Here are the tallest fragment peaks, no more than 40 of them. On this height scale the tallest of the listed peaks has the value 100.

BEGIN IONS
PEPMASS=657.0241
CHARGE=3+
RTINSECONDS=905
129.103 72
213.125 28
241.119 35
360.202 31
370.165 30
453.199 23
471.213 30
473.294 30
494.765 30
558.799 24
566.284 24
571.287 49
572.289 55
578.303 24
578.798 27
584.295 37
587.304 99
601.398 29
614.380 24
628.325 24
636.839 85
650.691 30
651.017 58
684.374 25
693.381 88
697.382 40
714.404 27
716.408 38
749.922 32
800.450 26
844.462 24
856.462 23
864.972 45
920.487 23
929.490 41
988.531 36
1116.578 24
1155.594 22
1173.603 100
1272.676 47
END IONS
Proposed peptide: no reliable match
Observed mass: 1968.050 Da

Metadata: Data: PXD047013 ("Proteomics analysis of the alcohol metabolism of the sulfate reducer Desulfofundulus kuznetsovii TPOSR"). Organism: Desulfofundulus sp. TPOSR. Recorded for this sample: strain: TPOSR (DSM 110707); genome: GCF_011393055.1; material: cells; treatment: lactate (20 mM) as electron donor; time: mid-exponential phase. Enzymatic digestion was performed using trypsin. The peptide ions were fragmented by HCD; the mass spectrometer was Orbitrap Exploris 480.